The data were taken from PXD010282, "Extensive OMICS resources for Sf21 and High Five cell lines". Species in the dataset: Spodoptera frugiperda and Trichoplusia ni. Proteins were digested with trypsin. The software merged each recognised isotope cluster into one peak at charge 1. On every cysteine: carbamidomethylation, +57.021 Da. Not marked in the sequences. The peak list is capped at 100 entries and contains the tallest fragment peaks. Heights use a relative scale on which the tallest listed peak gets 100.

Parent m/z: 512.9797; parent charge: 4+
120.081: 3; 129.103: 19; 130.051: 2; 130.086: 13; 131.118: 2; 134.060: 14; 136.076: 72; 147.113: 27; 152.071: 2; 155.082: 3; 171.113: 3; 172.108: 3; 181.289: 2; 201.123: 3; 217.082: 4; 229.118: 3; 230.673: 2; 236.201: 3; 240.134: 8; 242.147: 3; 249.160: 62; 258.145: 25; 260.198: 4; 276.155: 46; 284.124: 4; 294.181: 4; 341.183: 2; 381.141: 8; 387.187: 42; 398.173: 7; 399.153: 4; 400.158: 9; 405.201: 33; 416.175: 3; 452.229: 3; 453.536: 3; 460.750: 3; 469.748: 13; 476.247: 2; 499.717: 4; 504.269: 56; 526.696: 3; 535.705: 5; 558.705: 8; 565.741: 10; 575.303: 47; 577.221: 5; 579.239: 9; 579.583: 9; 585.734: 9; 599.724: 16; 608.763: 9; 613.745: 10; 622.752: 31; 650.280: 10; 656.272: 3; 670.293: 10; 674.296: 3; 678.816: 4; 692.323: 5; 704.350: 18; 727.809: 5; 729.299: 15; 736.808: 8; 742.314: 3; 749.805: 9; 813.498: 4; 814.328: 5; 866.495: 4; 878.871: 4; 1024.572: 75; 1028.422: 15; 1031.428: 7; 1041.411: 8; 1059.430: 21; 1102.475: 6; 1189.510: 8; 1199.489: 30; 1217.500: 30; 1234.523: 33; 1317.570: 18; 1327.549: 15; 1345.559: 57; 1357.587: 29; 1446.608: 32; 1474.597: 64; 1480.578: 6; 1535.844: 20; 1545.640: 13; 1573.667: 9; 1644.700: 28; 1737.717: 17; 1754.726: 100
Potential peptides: {"YIQATDLSEASQEAVEEK with a calcium ion in place of two protons (+37.947 Da) (unlocalised)": "90%"}
Precursor neutral mass: 2047.890 Da
Fragment annotation: 129.10 y_1-H2O | 130.09 y_1-NH3 | 136.08 imm. Y | 147.11 y_1 | 171.11 int. AV | 201.12 int. LS | 217.08 int. TD | 229.12 int. DL | 249.16 a_2 | 258.15 y_2-H2O | 276.16 y_2 | 387.19 y_3-H2O | 405.20 y_3 | 416.18 int. QATD | 476.25 b_4 | 504.27 y_4 | 575.30 y_5 | 579.24 y_10 2+ | 613.75 y_11-H2O 2+ | 622.75 y_11 2+ | 670.29 y_12-H2O 2+ | 692.32 b_6 | 704.35 y_6 | 727.81 y_13-H2O 2+ | 736.81 y_13 2+ | 814.33 y_15-NH3 2+ | 1041.41 b_9-H2O | 1059.43 b_9 | 1189.51 a_11 | 1199.49 b_11-H2O | 1217.50 b_11 | 1317.57 a_12 | 1327.55 b_12-H2O | 1345.56 b_12 | 1357.59 y_12 | 1446.61 a_13 | 1474.60 b_13 | 1545.64 b_14 | 1573.67 y_14 | 1644.70 b_15 | 1754.73 y_16-H2O